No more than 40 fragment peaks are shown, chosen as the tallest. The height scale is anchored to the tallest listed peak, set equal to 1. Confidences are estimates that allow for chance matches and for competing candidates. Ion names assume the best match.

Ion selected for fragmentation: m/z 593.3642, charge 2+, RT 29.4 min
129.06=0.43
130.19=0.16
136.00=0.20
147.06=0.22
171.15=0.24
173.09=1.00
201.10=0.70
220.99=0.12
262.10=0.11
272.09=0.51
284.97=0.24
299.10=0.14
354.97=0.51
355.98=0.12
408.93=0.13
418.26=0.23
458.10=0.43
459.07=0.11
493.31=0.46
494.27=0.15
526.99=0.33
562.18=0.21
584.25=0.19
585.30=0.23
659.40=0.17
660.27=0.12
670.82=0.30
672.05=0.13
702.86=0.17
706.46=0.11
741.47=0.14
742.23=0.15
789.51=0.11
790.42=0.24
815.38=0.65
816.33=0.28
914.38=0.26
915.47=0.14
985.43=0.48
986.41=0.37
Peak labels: 147.06 y1, 262.10 y2, 418.26 y4, 659.40 y6, 815.38 y8, 914.38 y9, 458.10 y9++, 985.43 y10, 493.31 y10++, 201.10 b2, 272.09 b3, 129.06 y1-H2O, 741.47 y7-NH3, 173.09 a2, 584.25 prec-H2O++, 816.33 y8 isotope, 915.47 y9 isotope, 986.41 y10 isotope
Sequences that fit:
1. TVAVGVIKGVDK 99%
PTMs: none; Chemical formula: C53H96N14O16; Precursor mass error: +0.8 ppm; Cleavages seen: 7 of 11; Precursor neutral mass: 1184.714 Da; Termini: one end was not made by the enzyme

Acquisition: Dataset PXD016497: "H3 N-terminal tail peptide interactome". The sample was sourced from Xenopus laevis. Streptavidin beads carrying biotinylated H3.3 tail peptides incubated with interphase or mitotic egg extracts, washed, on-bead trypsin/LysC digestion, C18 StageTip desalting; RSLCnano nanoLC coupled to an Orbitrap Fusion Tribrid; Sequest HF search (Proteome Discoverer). The sample: material: egg extract; extract: biotinylated H3.3 N-terminal tail peptide pull-down, streptavidin beads. Proteolysis: trypsin. The method of fragmentation was HCD. Low-resolution MS/MS; allow 0.5 m/z on fragment masses.